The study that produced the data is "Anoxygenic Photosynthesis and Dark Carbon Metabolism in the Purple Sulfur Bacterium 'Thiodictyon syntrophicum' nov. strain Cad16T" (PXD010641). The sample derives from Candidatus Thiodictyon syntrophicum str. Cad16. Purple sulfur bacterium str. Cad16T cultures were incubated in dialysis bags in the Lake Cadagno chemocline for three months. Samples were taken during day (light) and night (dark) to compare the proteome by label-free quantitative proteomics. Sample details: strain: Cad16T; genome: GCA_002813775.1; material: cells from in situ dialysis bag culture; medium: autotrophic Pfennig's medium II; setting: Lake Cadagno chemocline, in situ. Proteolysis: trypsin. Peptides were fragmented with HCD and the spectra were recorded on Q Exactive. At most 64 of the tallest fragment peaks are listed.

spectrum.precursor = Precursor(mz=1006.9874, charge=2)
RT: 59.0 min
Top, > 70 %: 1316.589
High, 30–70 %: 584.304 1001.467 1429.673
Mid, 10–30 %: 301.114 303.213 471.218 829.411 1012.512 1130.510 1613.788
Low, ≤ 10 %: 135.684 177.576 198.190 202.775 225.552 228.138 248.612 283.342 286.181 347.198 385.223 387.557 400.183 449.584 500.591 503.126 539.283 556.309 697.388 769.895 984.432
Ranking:
- GDQVALIWEGDNPAEDRK (0.99)
Precursor error: +0.2 ppm | Intensity explained: 78% | Bonds covered: 9 of 17 | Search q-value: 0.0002 | Source protein: Acetyl-coenzyme A synthetase (acsA, A0A2K8UFN0) | Species: Candidatus Thiodictyon | Precursor neutral mass: 2011.960 Da | Residues the ladder does not order: G1-Q3, G10-D11, N12-D16, R17-K18
Assigned peaks: 301.114: b3, 303.213: y2, 400.183: b4, 471.218: b5, 556.309: a6, 584.304: b6, 697.388: b7, 829.411: y7, 984.432: y9-NH3, 1001.467: y9, 1012.512: b9, 1130.510: y10, 1316.589: y11, 1429.673: y12, 1613.788: y14